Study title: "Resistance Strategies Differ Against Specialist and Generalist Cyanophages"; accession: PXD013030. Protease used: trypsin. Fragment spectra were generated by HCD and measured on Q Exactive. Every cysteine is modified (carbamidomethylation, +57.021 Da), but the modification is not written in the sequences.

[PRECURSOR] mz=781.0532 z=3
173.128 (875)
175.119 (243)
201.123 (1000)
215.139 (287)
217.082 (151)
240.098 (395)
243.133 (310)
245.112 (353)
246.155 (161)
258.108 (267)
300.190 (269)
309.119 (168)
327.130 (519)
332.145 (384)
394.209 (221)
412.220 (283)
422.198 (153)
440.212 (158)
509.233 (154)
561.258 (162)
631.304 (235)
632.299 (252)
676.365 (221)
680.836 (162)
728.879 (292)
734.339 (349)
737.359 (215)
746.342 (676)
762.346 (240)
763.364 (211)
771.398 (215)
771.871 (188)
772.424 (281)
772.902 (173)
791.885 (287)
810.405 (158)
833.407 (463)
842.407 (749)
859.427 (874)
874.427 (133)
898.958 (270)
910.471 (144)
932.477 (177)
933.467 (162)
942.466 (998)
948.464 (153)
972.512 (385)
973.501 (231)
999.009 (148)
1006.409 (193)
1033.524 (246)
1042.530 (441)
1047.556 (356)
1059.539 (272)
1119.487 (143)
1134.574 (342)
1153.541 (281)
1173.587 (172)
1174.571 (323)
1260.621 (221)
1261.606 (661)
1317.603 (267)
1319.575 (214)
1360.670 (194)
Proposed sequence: EQSISITGASTLSDSEVDKM(ox)VK
Confidence: high
Mods: oxidation on M20 | Mass error: +0.5 ppm | Explained intensity: 29% | Observed mass: 2340.138 Da | Stretches of unproven order: E1-Q2, G8-L12, S13-K22
Labelled peaks: 240.098 [b2-H2O+] | 258.108 [b2+] | 327.130 [b3-H2O+] | 440.212 [b4-H2O+] | 791.885 [y15++] | 810.405 [y16-CH4SO++] | 833.407 [y16-H2O++] | 842.407 [y16++] | 898.958 [y17++] | 910.471 [y18-CH4SO++] | 933.467 [y8-H2O+] | 942.466 [y18++] | 999.009 [y19++] | 1033.524 [y20-H2O++] | 1042.530 [y20++] | 1153.541 [y10+]